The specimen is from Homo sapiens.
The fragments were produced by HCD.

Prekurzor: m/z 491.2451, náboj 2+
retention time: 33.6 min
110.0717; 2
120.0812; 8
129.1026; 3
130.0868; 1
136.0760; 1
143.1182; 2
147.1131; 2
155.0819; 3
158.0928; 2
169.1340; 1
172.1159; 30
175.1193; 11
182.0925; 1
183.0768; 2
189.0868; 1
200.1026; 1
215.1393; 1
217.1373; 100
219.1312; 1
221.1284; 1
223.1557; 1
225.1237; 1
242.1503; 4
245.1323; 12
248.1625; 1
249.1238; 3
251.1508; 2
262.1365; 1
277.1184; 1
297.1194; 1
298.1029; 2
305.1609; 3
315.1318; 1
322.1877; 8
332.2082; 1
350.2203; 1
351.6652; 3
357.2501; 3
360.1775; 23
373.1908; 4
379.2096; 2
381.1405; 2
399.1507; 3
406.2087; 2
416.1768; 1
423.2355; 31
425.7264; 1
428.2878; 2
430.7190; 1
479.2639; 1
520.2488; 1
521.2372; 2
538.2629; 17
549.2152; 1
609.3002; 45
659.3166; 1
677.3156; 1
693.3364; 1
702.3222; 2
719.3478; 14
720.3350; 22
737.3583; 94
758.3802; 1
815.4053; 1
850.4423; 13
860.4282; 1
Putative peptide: MIQADTFR
Estimated confidence: high
Calculated mass: 980.4750 Da
Mass error: +0.7 ppm
Share of listed intensity explained: 82%
Bonds covered: 7 of 7
Organism: Homo sapiens
Precursor neutral mass: 980.476 Da
Stretches of unproven order: none
Fragment assignments: 175.1193 = y_1, 322.1877 = y_2, 423.2355 = y_3, 538.2629 = y_4, 609.3002 = y_5, 737.3583 = y_6, 850.4423 = y_7, 425.7264 = y_7(2+), 245.1323 = b_2, 373.1908 = b_3, 158.0928 = y_1-17, 305.1609 = y_2-17, 406.2087 = y_3-17, 520.2488 = y_4-18, 521.2372 = y_4-17, 719.3478 = y_6-18, 720.3350 = y_6-17, 360.1775 = y_6-18(2+), 217.1373 = a_2, 200.1026 = internal QA, 221.1284 = internal TF-28, 242.1503 = internal IQ, 249.1238 = internal TF, 315.1318 = internal QAD, 416.1768 = internal QADT, 120.0812 = immonium F